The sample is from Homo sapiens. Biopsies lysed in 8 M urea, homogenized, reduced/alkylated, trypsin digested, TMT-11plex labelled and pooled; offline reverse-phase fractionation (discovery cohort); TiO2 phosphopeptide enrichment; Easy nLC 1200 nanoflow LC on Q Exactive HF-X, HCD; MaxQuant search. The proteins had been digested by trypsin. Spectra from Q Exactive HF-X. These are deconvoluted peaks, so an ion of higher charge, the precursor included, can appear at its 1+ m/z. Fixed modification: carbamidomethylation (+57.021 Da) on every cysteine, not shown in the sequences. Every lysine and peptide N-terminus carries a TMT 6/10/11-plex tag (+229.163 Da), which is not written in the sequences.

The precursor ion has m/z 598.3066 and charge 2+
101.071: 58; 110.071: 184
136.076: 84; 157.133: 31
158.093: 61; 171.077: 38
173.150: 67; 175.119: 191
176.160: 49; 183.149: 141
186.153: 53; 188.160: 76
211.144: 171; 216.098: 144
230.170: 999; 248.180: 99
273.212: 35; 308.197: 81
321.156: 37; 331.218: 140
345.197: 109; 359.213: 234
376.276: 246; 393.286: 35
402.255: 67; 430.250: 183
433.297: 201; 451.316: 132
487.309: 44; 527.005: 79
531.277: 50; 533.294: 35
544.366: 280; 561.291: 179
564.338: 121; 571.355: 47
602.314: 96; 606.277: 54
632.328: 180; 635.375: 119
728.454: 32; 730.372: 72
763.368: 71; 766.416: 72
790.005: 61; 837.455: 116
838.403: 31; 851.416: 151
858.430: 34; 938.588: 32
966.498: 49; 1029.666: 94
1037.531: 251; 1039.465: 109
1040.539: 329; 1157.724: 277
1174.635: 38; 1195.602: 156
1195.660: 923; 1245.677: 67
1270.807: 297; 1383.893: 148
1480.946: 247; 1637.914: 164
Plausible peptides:
1. DWAQQYR | 0.90
Modified residues: only the fixed ones; Theoretical neutral mass: 1194.5985 Da; Precursor mass error: +0.2 ppm; Intensity explained: 23%; From protein: Transmembrane protein 143 (TMEM143, Q96AN5); Position in protein: 65-71; Measured neutral mass: 1194.599 Da; Order not shown by the fragments: none
Annotation: 101.071 is Q immonium, 136.076 is Y immonium, 158.093 is y1-NH3, 175.119 is y1, 230.170 is cleaved tag, 321.156 is y2-NH3, 345.197 is b1, 531.277 is b2, 602.314 is b3, 730.372 is b4, 851.416 is y6, 858.430 is b5, 1195.602 is prec